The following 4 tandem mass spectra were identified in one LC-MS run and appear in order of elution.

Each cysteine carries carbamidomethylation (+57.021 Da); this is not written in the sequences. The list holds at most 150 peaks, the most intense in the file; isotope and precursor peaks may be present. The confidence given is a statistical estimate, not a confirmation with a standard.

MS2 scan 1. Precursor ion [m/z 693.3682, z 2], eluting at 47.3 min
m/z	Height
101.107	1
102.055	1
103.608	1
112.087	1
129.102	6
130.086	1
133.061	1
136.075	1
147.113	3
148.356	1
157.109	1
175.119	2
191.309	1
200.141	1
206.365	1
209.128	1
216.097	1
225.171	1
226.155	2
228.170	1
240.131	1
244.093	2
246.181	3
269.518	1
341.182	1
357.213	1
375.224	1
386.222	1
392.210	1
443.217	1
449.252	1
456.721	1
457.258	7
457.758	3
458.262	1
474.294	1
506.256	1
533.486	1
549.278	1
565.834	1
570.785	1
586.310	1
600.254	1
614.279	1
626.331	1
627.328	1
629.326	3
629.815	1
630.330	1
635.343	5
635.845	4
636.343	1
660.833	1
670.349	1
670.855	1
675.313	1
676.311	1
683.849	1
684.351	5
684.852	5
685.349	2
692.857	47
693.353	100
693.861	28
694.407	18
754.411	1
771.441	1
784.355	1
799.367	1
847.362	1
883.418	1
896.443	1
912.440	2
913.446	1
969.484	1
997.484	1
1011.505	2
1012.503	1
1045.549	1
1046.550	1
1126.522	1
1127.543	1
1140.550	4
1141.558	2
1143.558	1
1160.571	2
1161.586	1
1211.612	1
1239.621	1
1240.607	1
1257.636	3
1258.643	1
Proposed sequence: KPDGSDQALVEVK, 0.99
Error: +1.5 ppm
Bonds covered: 9 of 12
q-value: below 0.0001
Assigned peaks:
a1 101.107
imm(E) 102.055
y1-H2O 129.102
y1-NH3 130.086
y1 147.113
b2-NH3 209.128
internal DQ-CO 216.097
b2 226.155
y2-H2O 228.170
internal DQ 244.093
y2 246.181
b3 341.182
y3-H2O 357.213
y3 375.224
b9++ 456.721
y4-NH3 457.258
y4-NH3 iso1 458.262
y4 474.294
b10++ 506.256
b11++ 570.785
b6 600.254
y12++ 629.326
precursor-H2O++ 684.351
precursor-NH3++ 684.852
precursor-NH3++ iso1 685.349
b8 799.367
b9 912.440
b9 iso1 913.446
b10 1011.505
b10 iso1 1012.503
y10 1045.549
y10 iso1 1046.550
b11 1140.550
b11 iso1 1141.558
y11-NH3 1143.558
y11 1160.571
b12 1239.621
y12-NH3 1240.607
y12 1257.636
y12 iso1 1258.643

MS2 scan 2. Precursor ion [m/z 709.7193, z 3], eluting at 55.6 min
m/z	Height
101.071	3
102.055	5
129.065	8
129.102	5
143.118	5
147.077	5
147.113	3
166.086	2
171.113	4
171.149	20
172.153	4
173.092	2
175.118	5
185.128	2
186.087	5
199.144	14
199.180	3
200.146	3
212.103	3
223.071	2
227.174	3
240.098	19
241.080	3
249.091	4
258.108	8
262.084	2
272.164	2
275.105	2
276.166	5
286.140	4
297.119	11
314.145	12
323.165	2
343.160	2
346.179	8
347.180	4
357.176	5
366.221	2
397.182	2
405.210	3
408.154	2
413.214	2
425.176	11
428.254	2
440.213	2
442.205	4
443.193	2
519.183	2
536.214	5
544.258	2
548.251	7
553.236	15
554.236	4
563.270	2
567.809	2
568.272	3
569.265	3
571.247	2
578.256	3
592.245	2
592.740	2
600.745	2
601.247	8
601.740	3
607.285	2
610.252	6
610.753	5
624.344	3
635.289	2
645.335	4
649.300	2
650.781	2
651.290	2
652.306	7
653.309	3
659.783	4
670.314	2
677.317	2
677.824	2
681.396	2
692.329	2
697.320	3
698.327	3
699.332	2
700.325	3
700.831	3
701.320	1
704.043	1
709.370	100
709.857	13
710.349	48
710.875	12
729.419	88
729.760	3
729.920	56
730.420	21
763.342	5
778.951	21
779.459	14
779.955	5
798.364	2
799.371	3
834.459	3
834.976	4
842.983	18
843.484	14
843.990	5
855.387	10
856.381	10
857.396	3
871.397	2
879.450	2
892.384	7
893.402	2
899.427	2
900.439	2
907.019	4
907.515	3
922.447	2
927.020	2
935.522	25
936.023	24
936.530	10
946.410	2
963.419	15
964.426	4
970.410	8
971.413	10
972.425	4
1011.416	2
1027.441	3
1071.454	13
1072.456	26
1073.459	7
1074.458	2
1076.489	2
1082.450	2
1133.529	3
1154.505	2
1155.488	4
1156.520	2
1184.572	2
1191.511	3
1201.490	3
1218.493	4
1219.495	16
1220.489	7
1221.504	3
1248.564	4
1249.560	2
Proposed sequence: EQGQQVPILVRPHPQTSGR, 0.99
Error: +0.7 ppm
Bonds covered: 10 of 18
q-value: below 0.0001
Assigned peaks:
imm(Q) 101.071
a1 102.055
y1 175.118
internal QG 186.087
internal IL-CO 199.180
internal IL 227.174
b2-H2O 240.098
b2-NH3 241.080
b2 258.108
b3-H2O 297.119
internal QGQ 314.145
y6++ 323.165
internal GQQV 413.214
b4-H2O 425.176
internal QGQQ 442.205
b4 443.193
b5-H2O 553.236
b5-H2O iso1 554.236
y10++ 567.809
b5 571.247
y11++ 624.344
y6 645.335
b6-H2O 652.306
b6-H2O iso1 653.309
b6 670.314
precursor-NH3+++ 704.043
y13++ 729.419
y13++ iso1 729.920
y13++ iso2 730.420
y14++ 778.951
y14++ iso1 779.459
y14++ iso2 779.955
y15-NH3++ 834.459
y15++ 842.983
y15++ iso1 843.484
y15++ iso2 843.990
y8 879.450
y16++ 907.019
y16++ iso1 907.515
y17-NH3++ 927.020
y17++ 935.522
y17++ iso1 936.023
y17++ iso2 936.530
Another precursor seems to contribute: VVM[Oxidation]TDGTEYETR/2 at m/z 708.82, with b2 199.144, y2 276.166, b3 346.179, y3 405.210, y4 568.272, y6 798.364, y7 855.387, y8 970.410, y9 1071.454, y10 1218.493

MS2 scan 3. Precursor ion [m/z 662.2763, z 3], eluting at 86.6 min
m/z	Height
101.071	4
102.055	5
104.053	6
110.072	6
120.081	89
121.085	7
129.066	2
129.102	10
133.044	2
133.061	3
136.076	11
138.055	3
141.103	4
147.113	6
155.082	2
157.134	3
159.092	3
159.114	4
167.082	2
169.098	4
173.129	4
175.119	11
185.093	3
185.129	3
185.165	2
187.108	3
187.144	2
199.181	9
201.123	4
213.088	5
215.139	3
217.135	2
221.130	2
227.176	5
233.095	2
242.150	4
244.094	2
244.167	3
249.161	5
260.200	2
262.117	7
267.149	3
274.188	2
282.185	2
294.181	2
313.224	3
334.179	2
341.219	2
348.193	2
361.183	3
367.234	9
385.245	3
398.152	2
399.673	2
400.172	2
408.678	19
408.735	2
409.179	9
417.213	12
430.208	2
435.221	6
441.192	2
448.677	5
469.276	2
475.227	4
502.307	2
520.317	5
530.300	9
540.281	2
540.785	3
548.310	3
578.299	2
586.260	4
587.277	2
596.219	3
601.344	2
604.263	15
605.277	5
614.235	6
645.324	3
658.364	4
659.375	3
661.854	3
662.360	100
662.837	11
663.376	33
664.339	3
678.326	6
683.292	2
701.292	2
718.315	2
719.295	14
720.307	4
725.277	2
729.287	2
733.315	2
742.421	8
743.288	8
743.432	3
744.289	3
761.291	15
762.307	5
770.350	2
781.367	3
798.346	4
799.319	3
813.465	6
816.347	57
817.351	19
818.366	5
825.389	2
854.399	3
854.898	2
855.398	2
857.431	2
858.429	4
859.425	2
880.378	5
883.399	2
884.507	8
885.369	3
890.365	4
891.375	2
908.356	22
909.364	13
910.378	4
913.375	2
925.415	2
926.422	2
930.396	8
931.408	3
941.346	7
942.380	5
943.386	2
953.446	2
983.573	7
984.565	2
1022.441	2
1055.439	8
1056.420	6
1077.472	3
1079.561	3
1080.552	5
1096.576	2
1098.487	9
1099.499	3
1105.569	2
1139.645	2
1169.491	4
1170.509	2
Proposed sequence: EMHDTFFFNPDENGER, 0.99
Error: +0.7 ppm
Bonds covered: 11 of 15
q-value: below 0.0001
Assigned peaks:
a1 102.055
imm(M) 104.053
imm(H) 110.072
imm(F) 120.081
imm(F) iso1 121.085
y1 175.119
internal PD-CO 185.093
internal PD 213.088
a2 233.095
internal EN 244.094
internal FN 262.117
y3 361.183
b3 398.152
y7-H2O++ 399.673
y7-NH3++ 400.172
y7++ 408.678
y7++ iso1 409.179
y4 475.227
y5-H2O 586.260
b5-H2O 596.219
y5 604.263
b5 614.235
y6-H2O 701.292
y6 719.295
b6-H2O 743.288
b6-H2O iso1 744.289
b6 761.291
y7-H2O 798.346
y7-NH3 799.319
y7 816.347
y7 iso1 817.351
b7-H2O 890.365
b7-H2O iso1 891.375
b7 908.356
b7 iso1 909.364
y8-NH3 913.375
y8 930.396
b8 1055.439
y9 1077.472
b9 1169.491

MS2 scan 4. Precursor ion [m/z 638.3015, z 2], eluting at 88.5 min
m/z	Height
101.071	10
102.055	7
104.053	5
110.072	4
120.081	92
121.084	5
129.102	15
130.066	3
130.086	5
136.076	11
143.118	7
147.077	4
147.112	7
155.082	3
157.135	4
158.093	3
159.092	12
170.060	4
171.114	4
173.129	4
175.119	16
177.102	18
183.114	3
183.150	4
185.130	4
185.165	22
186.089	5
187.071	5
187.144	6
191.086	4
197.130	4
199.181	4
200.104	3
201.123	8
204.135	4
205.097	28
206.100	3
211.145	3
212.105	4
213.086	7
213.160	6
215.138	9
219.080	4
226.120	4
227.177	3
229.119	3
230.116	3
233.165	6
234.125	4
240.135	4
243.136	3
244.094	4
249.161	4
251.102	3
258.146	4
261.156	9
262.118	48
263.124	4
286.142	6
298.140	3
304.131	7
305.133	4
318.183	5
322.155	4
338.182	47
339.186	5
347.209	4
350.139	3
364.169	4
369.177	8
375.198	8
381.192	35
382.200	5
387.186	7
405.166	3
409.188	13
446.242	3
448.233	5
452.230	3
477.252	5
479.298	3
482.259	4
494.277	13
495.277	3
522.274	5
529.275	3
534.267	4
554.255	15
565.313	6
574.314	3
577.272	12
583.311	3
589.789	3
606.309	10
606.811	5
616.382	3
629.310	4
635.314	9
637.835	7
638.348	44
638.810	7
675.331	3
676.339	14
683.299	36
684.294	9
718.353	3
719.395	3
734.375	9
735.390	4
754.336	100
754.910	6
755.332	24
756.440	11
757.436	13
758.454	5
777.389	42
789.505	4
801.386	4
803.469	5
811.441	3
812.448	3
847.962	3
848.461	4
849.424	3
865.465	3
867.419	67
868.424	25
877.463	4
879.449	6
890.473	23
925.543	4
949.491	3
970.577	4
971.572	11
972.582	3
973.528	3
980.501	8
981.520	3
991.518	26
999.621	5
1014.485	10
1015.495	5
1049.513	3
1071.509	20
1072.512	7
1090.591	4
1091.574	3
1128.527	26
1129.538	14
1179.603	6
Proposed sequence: FGGFLAETDYR, 0.99
Error: -3.7 ppm
Bonds covered: 9 of 10
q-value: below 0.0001
Assigned peaks:
imm(E) 102.055
imm(F) 120.081
imm(F) iso1 121.084
imm(Y) 136.076
internal LA-CO 157.135
y1-NH3 158.093
y1 175.119
a2 177.102
internal LA 185.130
b2 205.097
b2 iso1 206.100
a3 234.125
b3 262.118
b3 iso1 263.124
internal GFL 318.183
y2 338.182
y2 iso1 339.186
a4 381.192
b4 409.188
a5 494.277
a5 iso1 495.277
b5 522.274
y4 554.255
y5 683.299
y6 754.336
y7 867.419
y7 iso1 868.424
y8 1014.485
y8 iso1 1015.495
y9 1071.509
y9 iso1 1072.512
y10 1128.527
y10 iso1 1129.538

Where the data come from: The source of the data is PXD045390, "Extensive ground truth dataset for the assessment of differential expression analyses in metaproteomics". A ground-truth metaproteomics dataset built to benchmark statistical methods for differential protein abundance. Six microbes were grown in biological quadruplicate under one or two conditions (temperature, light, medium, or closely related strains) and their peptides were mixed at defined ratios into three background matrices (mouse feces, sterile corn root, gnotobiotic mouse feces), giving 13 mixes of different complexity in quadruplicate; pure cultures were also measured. Protease used: trypsin. MS instrument: Orbitrap Exploris 480 | fragmentation: HCD.